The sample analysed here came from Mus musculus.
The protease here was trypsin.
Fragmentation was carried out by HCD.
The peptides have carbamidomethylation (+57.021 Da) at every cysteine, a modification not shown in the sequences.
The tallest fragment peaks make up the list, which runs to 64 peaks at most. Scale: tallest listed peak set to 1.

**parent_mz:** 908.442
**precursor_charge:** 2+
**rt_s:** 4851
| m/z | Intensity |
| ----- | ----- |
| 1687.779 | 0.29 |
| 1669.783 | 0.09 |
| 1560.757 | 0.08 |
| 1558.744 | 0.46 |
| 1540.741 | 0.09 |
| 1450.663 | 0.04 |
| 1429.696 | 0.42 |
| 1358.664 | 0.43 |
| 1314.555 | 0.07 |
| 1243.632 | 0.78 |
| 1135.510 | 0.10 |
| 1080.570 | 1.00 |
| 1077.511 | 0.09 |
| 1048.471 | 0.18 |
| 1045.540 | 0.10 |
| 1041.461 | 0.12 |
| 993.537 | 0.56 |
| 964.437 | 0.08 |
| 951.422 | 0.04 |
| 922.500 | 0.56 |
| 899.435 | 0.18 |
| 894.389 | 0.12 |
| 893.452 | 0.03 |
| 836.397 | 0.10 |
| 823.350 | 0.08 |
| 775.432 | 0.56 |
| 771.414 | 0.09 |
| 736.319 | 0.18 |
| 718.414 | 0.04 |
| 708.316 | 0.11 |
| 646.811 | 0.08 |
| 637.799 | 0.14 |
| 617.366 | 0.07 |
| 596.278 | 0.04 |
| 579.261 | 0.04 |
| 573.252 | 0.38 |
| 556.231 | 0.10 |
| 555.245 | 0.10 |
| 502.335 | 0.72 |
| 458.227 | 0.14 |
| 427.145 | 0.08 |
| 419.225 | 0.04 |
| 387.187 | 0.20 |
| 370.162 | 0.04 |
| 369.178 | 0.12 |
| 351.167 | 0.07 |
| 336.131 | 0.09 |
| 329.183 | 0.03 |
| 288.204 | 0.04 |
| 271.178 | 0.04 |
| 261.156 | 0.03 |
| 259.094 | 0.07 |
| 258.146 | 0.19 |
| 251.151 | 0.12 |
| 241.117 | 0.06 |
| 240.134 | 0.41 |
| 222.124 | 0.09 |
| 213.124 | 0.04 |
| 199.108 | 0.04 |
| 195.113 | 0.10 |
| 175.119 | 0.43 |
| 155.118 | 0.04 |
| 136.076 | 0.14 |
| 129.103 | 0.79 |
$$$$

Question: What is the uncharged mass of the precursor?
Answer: By the relation M = (m/z − 1.00728) × 2, M is 1814.869 Da.

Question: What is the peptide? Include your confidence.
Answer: KEEADYSAFGTDTLIR
Chance of being right: 99%

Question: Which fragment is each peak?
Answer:
* 1080.57 = y10
* 1243.63 = y11
* 502.34 = y4
* 922.50 = y8
* 775.43 = y7
* 993.54 = y9
* 1558.74 = y14
* 175.12 = y1
* 1358.66 = y12
* 1429.70 = y13
* 240.13 = b2-H2O
* 573.25 = b5
* 1687.78 = y15
* 387.19 = b3
* 258.15 = b2
* 899.44 = parent-H2O²⁺
* 736.32 = b6
* 136.08 = Y immonium
* 458.23 = b4
* 369.18 = b3-H2O
* 1041.46 = b9
* 894.39 = b8
* 555.25 = b5-H2O
* 556.23 = b5-NH3
* 1669.78 = y15-H2O
* 1540.74 = y14-H2O
* 823.35 = b7
* 1314.56 = b12
* 259.09 = internal EE
* 617.37 = y5
* 241.12 = b2-NH3
* 271.18 = y2-NH3
* 718.41 = y6
* 370.16 = b3-NH3
* 288.20 = y2

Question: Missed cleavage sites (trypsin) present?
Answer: 1 found, after K1.

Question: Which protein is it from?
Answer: Partitioning defective 6 homolog beta (Pard6b, Q9JK83), residues 96 to 111.

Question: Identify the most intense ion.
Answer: Peak m/z 1080.570 -> y10: the last 10 residues (SAFGTDTLIR), charge 1+.